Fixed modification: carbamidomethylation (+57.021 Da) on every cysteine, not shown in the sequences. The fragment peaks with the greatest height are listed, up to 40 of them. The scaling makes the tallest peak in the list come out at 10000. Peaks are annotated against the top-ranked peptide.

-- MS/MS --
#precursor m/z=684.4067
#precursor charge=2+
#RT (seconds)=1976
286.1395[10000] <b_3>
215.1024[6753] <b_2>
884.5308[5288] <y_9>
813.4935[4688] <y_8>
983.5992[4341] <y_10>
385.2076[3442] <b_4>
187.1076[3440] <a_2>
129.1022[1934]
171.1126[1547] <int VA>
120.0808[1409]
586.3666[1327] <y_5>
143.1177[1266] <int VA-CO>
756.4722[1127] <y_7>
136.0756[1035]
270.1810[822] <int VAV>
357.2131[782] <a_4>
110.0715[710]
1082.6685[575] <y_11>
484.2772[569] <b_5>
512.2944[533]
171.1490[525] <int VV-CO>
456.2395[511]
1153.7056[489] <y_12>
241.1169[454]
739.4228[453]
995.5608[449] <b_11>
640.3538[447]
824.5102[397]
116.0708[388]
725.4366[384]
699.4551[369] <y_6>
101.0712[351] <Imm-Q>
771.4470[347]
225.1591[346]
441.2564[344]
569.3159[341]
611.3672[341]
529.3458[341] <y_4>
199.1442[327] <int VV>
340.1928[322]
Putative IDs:
1) DVAVVAGGLGRQLL, 0.99
Molecular formula: C60H106N18O18; Precursor error: +4.1 ppm; From protein: V-type proton ATPase subunit S1 (ATP6AP1, Q15904); Protein's organism: Homo sapiens

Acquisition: This one is from Homo sapiens. Sample conditions: strain: EBV-transformed B-lymphoblastoid cell line; material: cells; medium: RPMI with 10% fetal calf serum; extract: HLA-DQ bound peptides, anti-DQ affinity purification and acid elution; method: nano-LC C18, Q Exactive data-dependent acquisition, positive mode. For these spectra the fragmentation method was HCD.